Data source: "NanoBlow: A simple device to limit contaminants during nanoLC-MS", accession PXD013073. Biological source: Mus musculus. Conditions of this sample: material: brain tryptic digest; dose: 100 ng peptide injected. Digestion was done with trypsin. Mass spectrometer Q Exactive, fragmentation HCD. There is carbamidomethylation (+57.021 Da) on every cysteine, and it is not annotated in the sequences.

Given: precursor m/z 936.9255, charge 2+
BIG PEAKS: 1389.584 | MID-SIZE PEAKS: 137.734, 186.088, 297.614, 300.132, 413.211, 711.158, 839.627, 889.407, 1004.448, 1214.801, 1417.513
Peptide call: NANLAPCGADPDASWGTR
Conf.: strong
Monoisotopic mass: 1871.8221 Da; Error: +7.7 ppm; Matched intensity: 69%; Bond coverage: 6 of 17; From protein: Actin-binding LIM protein 2 (Ablim2, Q8BL65); Protein's organism: Mus musculus; Measured neutral mass: 1871.836 Da; Residues whose order the peaks leave open: N1-A2, P6-A9, P11-R18
Explained peaks:
186.088	b2
300.132	b3
413.211	b4
889.407	y8
1004.448	y9
1389.584	y13